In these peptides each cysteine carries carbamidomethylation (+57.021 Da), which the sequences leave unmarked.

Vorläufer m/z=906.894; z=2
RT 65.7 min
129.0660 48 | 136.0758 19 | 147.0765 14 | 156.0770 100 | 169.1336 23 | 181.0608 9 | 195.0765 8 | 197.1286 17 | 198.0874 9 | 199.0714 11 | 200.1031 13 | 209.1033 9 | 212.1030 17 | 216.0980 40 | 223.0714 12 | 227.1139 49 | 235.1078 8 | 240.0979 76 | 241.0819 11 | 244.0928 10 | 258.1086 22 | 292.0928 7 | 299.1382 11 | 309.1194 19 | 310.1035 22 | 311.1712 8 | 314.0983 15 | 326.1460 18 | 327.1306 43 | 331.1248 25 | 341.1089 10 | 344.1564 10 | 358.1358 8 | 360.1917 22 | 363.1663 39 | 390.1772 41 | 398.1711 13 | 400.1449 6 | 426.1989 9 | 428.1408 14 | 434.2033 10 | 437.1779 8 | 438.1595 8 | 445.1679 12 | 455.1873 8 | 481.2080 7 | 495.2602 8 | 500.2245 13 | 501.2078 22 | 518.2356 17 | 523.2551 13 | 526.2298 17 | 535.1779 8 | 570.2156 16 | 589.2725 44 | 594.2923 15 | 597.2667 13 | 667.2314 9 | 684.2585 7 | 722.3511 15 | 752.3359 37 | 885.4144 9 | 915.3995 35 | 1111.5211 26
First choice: EQSQDNPVYYAQYAH
Estimated confidence: 0.99
Intensity explained: 78%
Cleavages seen: 9 of 14
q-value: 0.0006
Species: Staphylococcus aureus
Measured neutral mass: 1811.773 Da
Peptide ends: one end was not made by the enzyme
Residues the ladder does not order: E1-Q2, S3-N6, P7-V8
Labelled peaks:
129.0660 48 none | 136.0758 19 immonium Y | 147.0765 14 none | 156.0770 100 y1 | 169.1336 23 int(PV-CO) | 181.0608 9 none | 195.0765 8 none | 197.1286 17 int(PV) | 198.0874 9 int(QS-H2O) | 199.0714 11 none | 200.1031 13 int(AQ) | 209.1033 9 y2-H2O | 212.1030 17 int(NP) | 216.0980 40 int(QS) | 223.0714 12 none | 227.1139 49 y2 | 235.1078 8 int(YA) | 240.0979 76 b2-H2O | 241.0819 11 b2-NH3 | 244.0928 10 int(QD) | 258.1086 22 b2 | 292.0928 7 none | 299.1382 11 none | 309.1194 19 none | 310.1035 22 none | 311.1712 8 int(NPV) | 314.0983 15 none | 326.1460 18 int(QSQ-H2O) | 327.1306 43 b3-H2O | 331.1248 25 int(SQD) | 341.1089 10 none | 344.1564 10 int(QSQ) | 358.1358 8 int(QDN) | 360.1917 22 int(PVY) | 363.1663 39 int(YAQ) | 390.1772 41 y3 | 398.1711 13 int(YYA) | 400.1449 6 none | 426.1989 9 int(VYY) | 428.1408 14 none | 434.2033 10 int(AQYA) | 437.1779 8 none | 438.1595 8 none | 445.1679 12 int(SQDN) | 455.1873 8 b4-H2O | 481.2080 7 none | 495.2602 8 none | 500.2245 13 y4-H2O | 501.2078 22 y4-NH3 | 518.2356 17 y4 | 523.2551 13 int(PVYY) | 526.2298 17 int(YYAQ) | 535.1779 8 none | 570.2156 16 b5-H2O | 589.2725 44 y5 | 594.2923 15 int(PVYYA) | 597.2667 13 none | 667.2314 9 none | 684.2585 7 b6-H2O | 722.3511 15 int(PVYYAQ) | 752.3359 37 y6 | 885.4144 9 none | 915.3995 35 y7 | 1111.5211 26 y9

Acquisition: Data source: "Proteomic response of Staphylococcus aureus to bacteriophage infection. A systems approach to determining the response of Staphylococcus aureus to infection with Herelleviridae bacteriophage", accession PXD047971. Derived from Staphylococcus aureus. Sample details: strain: SA191REV (sequence type 239); material: cells; medium: LB. Enzyme used for proteolysis: trypsin. MS/MS acquired on Q Exactive HF.